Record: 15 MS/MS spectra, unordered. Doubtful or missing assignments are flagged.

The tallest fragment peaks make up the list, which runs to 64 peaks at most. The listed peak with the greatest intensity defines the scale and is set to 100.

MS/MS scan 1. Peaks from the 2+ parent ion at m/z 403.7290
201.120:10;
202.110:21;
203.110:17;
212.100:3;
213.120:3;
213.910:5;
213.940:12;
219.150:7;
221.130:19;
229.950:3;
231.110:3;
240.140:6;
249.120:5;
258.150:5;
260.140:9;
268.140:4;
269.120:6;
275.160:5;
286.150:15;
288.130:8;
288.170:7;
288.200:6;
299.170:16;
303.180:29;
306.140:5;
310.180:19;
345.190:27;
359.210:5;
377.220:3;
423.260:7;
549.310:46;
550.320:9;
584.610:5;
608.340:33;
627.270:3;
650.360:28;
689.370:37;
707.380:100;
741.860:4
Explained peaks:
ion	m/z
b3+	258.150
y4++	275.160
y2-NH3+	286.150
y2+	303.180
y6-H2O++	345.190
y4+	549.310
y5+	650.360
y6-H2O+	689.370
y6+	707.380
ID: VGTFVQR (95%)
Modified residues: none | Chemical formula: C36H59N11O10 | Mass error: -1.5 ppm | Share of listed intensity explained: 53% | From protein: Enoyl Coenzyme A hydratase domain containing 2 (Predicted), isoform CRA_a (Echdc2, A6JYU2) | Measured neutral mass: 805.443 Da

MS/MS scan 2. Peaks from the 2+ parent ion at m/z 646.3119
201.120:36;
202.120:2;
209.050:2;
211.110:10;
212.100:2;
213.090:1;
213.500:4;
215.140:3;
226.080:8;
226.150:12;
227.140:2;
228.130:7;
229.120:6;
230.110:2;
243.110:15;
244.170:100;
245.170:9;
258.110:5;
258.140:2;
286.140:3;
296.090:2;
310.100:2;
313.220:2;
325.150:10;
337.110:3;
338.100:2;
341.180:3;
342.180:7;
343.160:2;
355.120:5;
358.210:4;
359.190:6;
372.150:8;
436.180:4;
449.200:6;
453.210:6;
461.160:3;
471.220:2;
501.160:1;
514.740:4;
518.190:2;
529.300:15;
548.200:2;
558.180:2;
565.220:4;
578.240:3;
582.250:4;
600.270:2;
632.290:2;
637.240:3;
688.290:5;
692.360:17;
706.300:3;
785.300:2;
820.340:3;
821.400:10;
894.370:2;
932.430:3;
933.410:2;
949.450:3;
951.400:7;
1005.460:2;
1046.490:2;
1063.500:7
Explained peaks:
ion	m/z
a2+	201.120
b2-H2O+	211.110
y2-NH3+	227.140
b2+	229.120
internal NQ	243.110
y2+	244.170
internal QE	258.110
internal GLD	286.140
b3-H2O+	325.150
y3-H2O+	341.180
b3+	343.160
y3+	359.190
internal NQE	372.150
internal YGLD	449.200
b4-H2O+	453.210
b4+	471.220
y5+	529.300
b5-H2O+	582.250
b5+	600.270
y6+	692.360
b7+	820.340
y7+	821.400
y8-NH3+	932.430
y8+	949.450
y9-NH3+	1046.490
y9+	1063.500
ID: EVNQEYGLDPK (99%)
Modified residues: none | Chemical formula: C56H86N14O21 | Mass error: +0.0 ppm | Share of listed intensity explained: 68% | From protein: Fumarate hydratase, mitochondrial (Fh, P14408) | Measured neutral mass: 1290.609 Da

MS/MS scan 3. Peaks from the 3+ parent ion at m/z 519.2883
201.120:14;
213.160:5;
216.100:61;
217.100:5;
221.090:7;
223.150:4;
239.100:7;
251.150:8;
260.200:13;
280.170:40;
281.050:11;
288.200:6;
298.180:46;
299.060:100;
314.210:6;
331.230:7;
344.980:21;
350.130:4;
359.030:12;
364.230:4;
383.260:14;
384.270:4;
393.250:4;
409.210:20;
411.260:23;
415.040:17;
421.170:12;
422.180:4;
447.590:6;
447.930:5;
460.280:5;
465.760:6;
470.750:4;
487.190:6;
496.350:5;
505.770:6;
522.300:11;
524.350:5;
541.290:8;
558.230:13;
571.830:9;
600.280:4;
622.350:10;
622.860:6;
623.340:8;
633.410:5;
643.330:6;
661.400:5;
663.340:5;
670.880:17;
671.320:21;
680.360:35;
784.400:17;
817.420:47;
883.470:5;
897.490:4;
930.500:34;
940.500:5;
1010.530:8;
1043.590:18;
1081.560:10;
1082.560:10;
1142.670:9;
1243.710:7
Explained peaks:
ion	m/z
b2+	216.100
y2+	260.200
y3-NH3+	314.210
y3+	331.230
y7++	409.210
internal PTVI	411.260
internal GYEA	421.170
y12+++	447.590
y4+	460.280
y8++	465.760
internal HGYE	487.190
y9++	522.300
y10++	571.830
y11++	622.350
y5+	623.340
internal PTVILH	661.400
y6-NH3+	663.340
y12++	670.880
y6+	680.360
y7+	817.420
y8+	930.500
y9+	1043.590
y10+	1142.670
y11+	1243.710
ID: SQPTVILHGYEAIK (99%)
Modified residues: none | Chemical formula: C71H114N18O21 | Mass error: +1.6 ppm | Share of listed intensity explained: 44% | Measured neutral mass: 1554.843 Da

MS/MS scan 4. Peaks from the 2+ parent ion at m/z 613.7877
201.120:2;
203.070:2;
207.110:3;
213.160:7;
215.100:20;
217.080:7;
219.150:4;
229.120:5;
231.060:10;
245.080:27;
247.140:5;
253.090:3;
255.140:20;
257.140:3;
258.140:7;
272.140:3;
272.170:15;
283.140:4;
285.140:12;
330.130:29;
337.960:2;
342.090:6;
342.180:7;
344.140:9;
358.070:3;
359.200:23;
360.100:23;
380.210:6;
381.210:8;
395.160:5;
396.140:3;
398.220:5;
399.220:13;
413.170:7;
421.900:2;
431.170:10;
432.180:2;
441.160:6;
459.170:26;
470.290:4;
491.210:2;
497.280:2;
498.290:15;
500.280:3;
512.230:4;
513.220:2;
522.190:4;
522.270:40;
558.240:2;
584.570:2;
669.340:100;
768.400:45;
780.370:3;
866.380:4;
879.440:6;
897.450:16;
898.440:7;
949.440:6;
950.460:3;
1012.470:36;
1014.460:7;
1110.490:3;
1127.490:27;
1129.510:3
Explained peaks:
ion	m/z
b2+	215.100
internal DD	231.060
y2+	272.170
b3+	330.130
internal DDE-H2O	342.090
y3-NH3+	342.180
y3+	359.200
internal DDE	360.100
b4-H2O+	441.160
b4+	459.170
internal DEVF	491.210
y4+	522.270
b5+	558.240
y5+	669.340
y6+	768.400
y7-H2O+	879.440
y7+	897.450
y8+	1012.470
y9-NH3+	1110.490
y9+	1127.490
ID: VDDEVFYSPR (99%)
Modified residues: none | Chemical formula: C55H79N13O19 | Mass error: -0.5 ppm | Share of listed intensity explained: 63% | From protein: Ornithine transcarbamylase, mitochondrial (Otc, P00481) | Measured neutral mass: 1225.561 Da

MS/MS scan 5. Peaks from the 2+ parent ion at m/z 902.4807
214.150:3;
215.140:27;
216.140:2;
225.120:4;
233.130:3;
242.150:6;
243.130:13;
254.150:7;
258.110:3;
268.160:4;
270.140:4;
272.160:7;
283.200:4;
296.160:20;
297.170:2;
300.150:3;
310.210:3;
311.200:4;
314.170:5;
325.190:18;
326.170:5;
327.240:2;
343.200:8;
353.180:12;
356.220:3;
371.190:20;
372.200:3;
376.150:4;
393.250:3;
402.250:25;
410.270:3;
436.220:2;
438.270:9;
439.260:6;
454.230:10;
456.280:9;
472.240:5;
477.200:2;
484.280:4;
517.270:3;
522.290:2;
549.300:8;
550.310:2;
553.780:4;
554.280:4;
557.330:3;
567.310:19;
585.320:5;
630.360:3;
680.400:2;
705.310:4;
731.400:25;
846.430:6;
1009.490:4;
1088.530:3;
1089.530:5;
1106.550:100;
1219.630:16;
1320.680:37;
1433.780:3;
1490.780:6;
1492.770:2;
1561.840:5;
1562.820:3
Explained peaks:
ion	m/z
a2+	215.140
b2-H2O+	225.120
internal IAG	242.150
b2+	243.130
internal GIT-H2O	254.150
internal GIT	272.160
b3-H2O+	296.160
b3+	314.170
a4+	343.200
b4-H2O+	353.180
b4+	371.190
internal PYD	376.150
y3+	402.250
a5+	456.280
internal PYDT	477.200
b5+	484.280
y4+	517.270
y9++	553.780
y9++ iso1	554.280
a6+	557.330
b6-H2O+	567.310
b6+	585.320
y5+	630.360
b7-H2O+	680.400
internal PYDTLD	705.310
y6+	731.400
y7+	846.430
y8+	1009.490
y9-H2O+	1088.530
y9-NH3+	1089.530
y9+	1106.550
y10+	1219.630
y11+	1320.680
y12+	1433.780
y13+	1490.780
y14+	1561.840
ID: EIAGITLPYDTLDQVR (99%)
Modified residues: none | Chemical formula: C80H130N20O27 | Mass error: +3.0 ppm | Share of listed intensity explained: 78% | From protein: NADH-ubiquinone oxidoreductase 75 kDa subunit, mitochondrial (Ndufs1, Q66HF1) | Measured neutral mass: 1802.947 Da

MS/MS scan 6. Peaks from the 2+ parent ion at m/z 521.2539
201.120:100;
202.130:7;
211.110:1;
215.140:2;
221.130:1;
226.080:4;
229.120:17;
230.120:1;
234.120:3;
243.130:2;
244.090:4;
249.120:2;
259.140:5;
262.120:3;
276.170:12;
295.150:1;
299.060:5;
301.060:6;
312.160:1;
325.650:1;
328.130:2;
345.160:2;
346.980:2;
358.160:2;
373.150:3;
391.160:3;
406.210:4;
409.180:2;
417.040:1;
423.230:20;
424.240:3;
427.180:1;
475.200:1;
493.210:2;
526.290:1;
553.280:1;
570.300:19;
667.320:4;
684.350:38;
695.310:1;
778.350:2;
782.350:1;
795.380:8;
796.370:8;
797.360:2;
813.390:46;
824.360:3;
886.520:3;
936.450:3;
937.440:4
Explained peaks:
ion	m/z
a2+	201.120
b2-H2O+	211.110
b2+	229.120
y2-NH3+	259.140
internal NF	262.120
y2+	276.170
b3+	358.160
internal ENF-H2O	373.150
internal ENF	391.160
y3-NH3+	406.210
y3+	423.230
y4-NH3+	553.280
y4+	570.300
y5-NH3+	667.320
y5+	684.350
y6-H2O+	795.380
y6-NH3+	796.370
y6+	813.390
ID: DLENFFTR (99%)
Modified residues: none | Chemical formula: C47H68N12O15 | Mass error: +0.5 ppm | Share of listed intensity explained: 80% | Measured neutral mass: 1040.493 Da

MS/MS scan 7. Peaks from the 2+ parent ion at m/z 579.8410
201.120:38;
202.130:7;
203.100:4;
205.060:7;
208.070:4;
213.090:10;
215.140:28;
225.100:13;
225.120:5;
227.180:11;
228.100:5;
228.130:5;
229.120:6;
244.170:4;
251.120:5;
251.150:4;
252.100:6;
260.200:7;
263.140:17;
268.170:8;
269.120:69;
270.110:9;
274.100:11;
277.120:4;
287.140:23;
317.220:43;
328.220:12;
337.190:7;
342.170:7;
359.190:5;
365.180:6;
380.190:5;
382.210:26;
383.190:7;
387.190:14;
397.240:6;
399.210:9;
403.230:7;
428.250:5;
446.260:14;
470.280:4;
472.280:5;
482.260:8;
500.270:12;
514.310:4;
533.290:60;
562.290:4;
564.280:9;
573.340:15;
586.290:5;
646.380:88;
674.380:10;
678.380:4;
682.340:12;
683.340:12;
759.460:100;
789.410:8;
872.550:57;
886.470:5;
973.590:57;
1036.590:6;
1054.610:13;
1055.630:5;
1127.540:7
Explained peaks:
ion	m/z
internal TL	215.140
y2+	260.200
b3-H2O+	269.120
b3-NH3+	270.110
b3+	287.140
y3+	317.220
b4-H2O+	382.210
b4-NH3+	383.190
internal LSEG	387.190
y4-H2O+	428.250
y4+	446.260
y10-NH3++	514.310
y5+	533.290
y6+	646.380
y7+	759.460
y8+	872.550
y9+	973.590
ID: NATLILSEGLK (99%)
Modified residues: none | Chemical formula: C51H91N13O17 | Mass error: +1.6 ppm | Share of listed intensity explained: 61% | Measured neutral mass: 1157.667 Da

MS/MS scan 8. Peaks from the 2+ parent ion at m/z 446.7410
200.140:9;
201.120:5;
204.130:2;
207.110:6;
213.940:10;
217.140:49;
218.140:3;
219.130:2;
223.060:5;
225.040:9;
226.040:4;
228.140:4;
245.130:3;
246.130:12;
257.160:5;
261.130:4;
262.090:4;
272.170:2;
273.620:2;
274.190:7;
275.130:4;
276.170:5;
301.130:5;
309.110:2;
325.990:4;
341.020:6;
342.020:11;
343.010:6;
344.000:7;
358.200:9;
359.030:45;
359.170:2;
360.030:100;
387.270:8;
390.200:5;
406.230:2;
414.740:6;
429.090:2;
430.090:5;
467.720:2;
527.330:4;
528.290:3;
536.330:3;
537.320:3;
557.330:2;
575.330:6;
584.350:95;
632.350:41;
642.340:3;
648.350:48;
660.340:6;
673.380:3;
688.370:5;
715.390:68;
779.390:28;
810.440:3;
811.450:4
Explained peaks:
ion	m/z
y2-NH3+	257.160
b2+	261.130
y2+	274.190
y7-CH4SO++	358.200
y3+	387.270
y7++	390.200
prec-CH4SO++	414.740
y5+	575.330
y6+	632.350
y7-CH4SO+	715.390
y7+	779.390
ID: IM[Oxidation]GGMIVR (60%); or IMGGM[Oxidation]IVR (10%); or other (30%)
Localization is not certain.
Measured neutral mass: 891.467 Da

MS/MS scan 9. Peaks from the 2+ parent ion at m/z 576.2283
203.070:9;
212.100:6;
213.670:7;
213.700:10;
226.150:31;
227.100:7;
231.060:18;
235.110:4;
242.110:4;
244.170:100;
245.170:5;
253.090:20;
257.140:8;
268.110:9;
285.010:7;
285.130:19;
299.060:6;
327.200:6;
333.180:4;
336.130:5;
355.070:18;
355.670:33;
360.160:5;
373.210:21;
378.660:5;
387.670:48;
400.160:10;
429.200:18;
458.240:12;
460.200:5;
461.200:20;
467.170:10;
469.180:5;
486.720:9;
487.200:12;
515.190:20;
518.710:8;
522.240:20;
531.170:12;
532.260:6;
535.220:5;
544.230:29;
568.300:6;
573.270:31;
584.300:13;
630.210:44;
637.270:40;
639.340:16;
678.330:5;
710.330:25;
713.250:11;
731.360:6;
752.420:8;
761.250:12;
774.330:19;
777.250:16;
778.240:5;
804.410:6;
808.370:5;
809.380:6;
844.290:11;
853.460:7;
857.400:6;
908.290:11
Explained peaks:
ion	m/z
a2+	203.070
b2+	231.060
y2+	244.170
y3-CH4SO+	327.200
y6-CH4SO++	355.670
y6-H2O++	378.660
y6++	387.670
internal DFH	400.160
y7-CH4SO++	429.200
y4-CH4SO+	458.240
y7++	461.200
b4+	515.190
y8++	518.710
y4+	522.240
internal HDMM[Oxidation]	531.170
prec-CH4SO++	544.230
y5-CH4SO+	573.270
b5+	630.210
y5+	637.270
y6-CH4SO+	710.330
b6+	761.250
y6+	774.330
b7-CH4SO+	844.290
y7-CH4SO+	857.400
b7+	908.290
ID: DDFHDMM[Oxidation]PK (55%); or DDFHDM[Oxidation]MPK (45%)
Localization is not certain.
From protein: Endoplasmin (Hsp90b1, Q66HD0) | Measured neutral mass: 1150.442 Da

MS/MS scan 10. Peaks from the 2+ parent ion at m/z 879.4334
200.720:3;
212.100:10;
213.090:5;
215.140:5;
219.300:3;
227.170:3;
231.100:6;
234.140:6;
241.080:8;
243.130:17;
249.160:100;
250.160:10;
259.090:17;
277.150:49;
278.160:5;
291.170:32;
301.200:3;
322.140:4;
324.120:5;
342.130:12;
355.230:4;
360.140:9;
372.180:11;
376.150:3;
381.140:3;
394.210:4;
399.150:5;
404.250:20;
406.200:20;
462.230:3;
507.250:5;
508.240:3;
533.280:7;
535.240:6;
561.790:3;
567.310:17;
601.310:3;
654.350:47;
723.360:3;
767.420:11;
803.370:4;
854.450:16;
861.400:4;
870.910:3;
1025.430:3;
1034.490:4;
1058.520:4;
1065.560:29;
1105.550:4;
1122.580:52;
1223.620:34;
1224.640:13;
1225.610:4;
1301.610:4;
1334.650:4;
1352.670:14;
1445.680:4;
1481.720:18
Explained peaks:
ion	m/z
internal EE-H2O	241.080
a2+	249.160
internal EE	259.090
b2+	277.150
y3+	291.170
internal EET-H2O	342.130
internal EET	360.140
y4+	404.250
b3+	406.200
y10++	533.280
b4+	535.240
y11++	561.790
y5+	567.310
y6+	654.350
y7+	767.420
y8+	854.450
prec-NH3++	870.910
y10+	1065.560
y11-NH3+	1105.550
y11+	1122.580
y12+	1223.620
y13-H2O+	1334.650
y13+	1352.670
y14+	1481.720
ID: YLEETGPNSISYLGSK (99%)
Modified residues: none | Chemical formula: C78H120N18O28 | Mass error: +0.2 ppm | Share of listed intensity explained: 75% | From protein: Malonyl-CoA decarboxylase, mitochondrial (Mlycd, Q920F5) | Measured neutral mass: 1756.852 Da

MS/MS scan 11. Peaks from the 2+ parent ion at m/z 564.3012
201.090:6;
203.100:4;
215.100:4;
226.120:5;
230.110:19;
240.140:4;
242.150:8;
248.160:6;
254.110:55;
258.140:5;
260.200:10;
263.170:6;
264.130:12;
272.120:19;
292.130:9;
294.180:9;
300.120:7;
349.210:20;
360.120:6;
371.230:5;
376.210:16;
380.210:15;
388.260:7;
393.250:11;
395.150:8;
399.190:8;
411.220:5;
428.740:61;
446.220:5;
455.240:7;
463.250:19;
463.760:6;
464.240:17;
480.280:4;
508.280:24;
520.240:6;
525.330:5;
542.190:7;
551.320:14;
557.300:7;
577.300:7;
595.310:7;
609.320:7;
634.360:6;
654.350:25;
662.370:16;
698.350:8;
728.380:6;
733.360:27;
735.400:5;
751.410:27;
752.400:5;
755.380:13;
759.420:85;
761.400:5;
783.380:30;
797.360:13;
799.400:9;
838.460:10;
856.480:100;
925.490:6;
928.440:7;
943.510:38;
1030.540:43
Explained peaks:
ion	m/z
internal VD	215.100
y2+	248.160
b3-H2O+	254.110
b3+	272.120
internal PPV	294.180
y3+	349.210
y7++	380.210
internal PPVV	393.250
internal PVVD	411.220
y8++	428.740
y4-H2O+	446.220
y9-H2O++	463.250
y4+	464.240
internal PPVVDT	609.320
y6+	662.370
y7+	759.420
y8-H2O+	838.460
y8+	856.480
y9-H2O+	925.490
y9+	943.510
y10+	1030.540
ID: PSSPPVVDTTK (99%)
Modified residues: none | Chemical formula: C49H82N12O18 | Mass error: +0.7 ppm | Share of listed intensity explained: 56% | Measured neutral mass: 1126.588 Da

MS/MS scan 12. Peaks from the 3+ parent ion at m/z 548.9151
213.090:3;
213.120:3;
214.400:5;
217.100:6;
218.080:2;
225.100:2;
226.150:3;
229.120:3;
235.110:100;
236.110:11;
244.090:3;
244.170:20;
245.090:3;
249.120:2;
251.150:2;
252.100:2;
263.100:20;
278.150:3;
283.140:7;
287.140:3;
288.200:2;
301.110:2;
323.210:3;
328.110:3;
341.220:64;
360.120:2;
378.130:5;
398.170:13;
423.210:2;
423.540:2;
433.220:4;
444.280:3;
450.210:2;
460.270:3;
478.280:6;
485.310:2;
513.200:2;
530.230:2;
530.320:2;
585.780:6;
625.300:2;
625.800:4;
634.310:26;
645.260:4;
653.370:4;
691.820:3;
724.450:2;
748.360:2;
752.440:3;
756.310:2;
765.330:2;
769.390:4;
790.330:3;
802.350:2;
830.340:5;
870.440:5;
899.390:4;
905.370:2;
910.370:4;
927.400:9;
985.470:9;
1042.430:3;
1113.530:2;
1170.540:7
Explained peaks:
ion	m/z
a2+	235.110
y2+	244.170
b2-H2O+	245.090
b2+	263.100
internal PGQ	283.140
y3-H2O+	323.210
y3+	341.220
b3-H2O+	360.120
b3+	378.130
internal DPGQ	398.170
y11+++	423.210
y4-H2O+	460.270
y4+	478.280
y10++	585.780
y11-H2O++	625.300
y11-NH3++	625.800
y11++	634.310
y12++	691.820
y6+	769.390
y7+	870.440
y8+	985.470
y9+	1113.530
y10+	1170.540
ID: DFDPGQDTYQHPPK (99%)
Modified residues: none | Chemical formula: C73H101N19O25 | Mass error: +1.1 ppm | Share of listed intensity explained: 71% | From protein: Aconitate hydratase, mitochondrial (Aco2, Q9ER34) | Measured neutral mass: 1643.723 Da

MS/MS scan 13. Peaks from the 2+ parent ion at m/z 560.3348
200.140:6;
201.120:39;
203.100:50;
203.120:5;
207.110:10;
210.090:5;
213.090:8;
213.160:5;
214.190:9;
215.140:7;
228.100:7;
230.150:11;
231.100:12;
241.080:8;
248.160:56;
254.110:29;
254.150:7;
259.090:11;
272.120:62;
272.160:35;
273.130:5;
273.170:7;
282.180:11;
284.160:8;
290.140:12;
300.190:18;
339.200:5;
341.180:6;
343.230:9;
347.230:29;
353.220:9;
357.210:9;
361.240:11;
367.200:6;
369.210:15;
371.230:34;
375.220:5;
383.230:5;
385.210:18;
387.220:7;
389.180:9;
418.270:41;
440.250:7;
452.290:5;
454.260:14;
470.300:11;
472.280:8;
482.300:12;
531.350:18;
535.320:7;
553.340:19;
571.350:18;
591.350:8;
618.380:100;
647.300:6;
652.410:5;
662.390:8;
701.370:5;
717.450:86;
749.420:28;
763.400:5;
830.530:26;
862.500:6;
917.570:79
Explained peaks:
ion	m/z
b2+	203.100
internal LV	213.160
y2-H2O+	230.150
y2+	248.160
internal SIA-H2O	254.150
b3-H2O+	272.120
internal SIA	272.160
internal SLV-H2O	282.180
b3+	290.140
internal SLV	300.190
y3+	347.230
internal VSIA	371.230
b4-H2O+	385.210
y4+	418.270
y5+	531.350
y6+	618.380
y7+	717.450
y8+	830.530
y9+	917.570
ID: TTSLVSIAVTK (99%)
Modified residues: none | Chemical formula: C49H90N12O17 | Mass error: +0.3 ppm | Share of listed intensity explained: 61% | From protein: Alpha-aminoadipic semialdehyde dehydrogenase (Aldh7a1, Q64057) | Measured neutral mass: 1118.655 Da

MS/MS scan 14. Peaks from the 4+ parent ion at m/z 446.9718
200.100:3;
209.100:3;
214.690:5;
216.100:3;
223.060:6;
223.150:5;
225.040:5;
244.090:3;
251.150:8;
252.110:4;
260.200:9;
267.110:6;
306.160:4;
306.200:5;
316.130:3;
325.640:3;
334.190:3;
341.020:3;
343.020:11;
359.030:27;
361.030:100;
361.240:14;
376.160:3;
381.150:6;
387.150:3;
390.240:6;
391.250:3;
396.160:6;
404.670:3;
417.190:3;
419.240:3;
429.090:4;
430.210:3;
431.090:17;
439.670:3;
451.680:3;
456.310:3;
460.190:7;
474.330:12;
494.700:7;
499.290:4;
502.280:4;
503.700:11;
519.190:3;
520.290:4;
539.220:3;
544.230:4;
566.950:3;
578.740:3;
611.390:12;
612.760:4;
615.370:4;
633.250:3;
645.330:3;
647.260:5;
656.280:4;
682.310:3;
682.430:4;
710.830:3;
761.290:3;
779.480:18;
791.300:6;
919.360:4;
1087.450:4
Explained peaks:
ion	m/z
y2+	260.200
y5++	306.200
y3+	361.240
internal NHE	381.150
y7++	390.240
internal PAHL	419.240
b8++	439.670
y4-H2O+	456.310
y4+	474.330
b9-H2O++	494.700
b9++	503.700
internal PAHLT	520.290
b11-H2O++	578.740
y5+	611.390
b12-H2O++	647.260
b12++	656.280
y6+	682.430
y7+	779.480
ID: SGTNHEHDQPAHLTLK (90%)
Modified residues: none | Chemical formula: C75H117N25O26 | Mass error: -1.2 ppm | Share of listed intensity explained: 29% | From protein: Electron transfer flavoprotein-ubiquinone oxidoreductase, mitochondrial (Etfdh, Q6UPE1) | Measured neutral mass: 1783.858 Da

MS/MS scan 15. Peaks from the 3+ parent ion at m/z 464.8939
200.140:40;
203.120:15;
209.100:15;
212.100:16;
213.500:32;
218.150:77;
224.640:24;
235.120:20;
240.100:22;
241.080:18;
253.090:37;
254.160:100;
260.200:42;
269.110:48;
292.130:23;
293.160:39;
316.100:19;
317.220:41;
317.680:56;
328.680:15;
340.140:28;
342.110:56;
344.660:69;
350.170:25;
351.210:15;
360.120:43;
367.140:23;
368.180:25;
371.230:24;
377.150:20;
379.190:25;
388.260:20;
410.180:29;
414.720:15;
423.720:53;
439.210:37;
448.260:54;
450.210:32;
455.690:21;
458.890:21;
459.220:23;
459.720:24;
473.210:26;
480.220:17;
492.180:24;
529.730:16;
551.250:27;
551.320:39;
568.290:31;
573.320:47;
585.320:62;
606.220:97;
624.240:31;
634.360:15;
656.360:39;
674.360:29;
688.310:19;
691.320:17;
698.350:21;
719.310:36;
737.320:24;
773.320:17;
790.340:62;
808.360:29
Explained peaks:
ion	m/z
y2-H2O+	200.140
y2+	218.150
b2-H2O+	240.100
b2-NH3+	241.080
y5++	293.160
y3+	317.220
y6++	328.680
internal HDN	367.140
internal AHMV	439.210
y4+	448.260
prec-H2O+++	458.890
prec-NH3+++	459.220
b8++	473.210
internal HDNI	480.220
b4-H2O+	492.180
b9-H2O++	529.730
y10++	568.290
y5+	585.320
b5-H2O+	606.220
b5+	624.240
y6+	656.360
b6-H2O+	719.310
b6+	737.320
b7-H2O+	790.340
b7+	808.360
ID: EQHDNIAHMVAK (99%)
Modified residues: none | Chemical formula: C58H93N19O19S | Mass error: -1.2 ppm | Share of listed intensity explained: 43% | Measured neutral mass: 1391.660 Da

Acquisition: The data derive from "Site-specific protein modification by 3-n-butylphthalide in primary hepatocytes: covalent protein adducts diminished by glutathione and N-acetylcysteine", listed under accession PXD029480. Organism of origin: Rattus norvegicus. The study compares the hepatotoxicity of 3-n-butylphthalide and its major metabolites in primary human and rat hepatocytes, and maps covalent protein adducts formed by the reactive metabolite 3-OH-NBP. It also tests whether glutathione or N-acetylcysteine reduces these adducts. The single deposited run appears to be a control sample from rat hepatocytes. The protease here was trypsin. Source instrument: Q Exactive HF-X.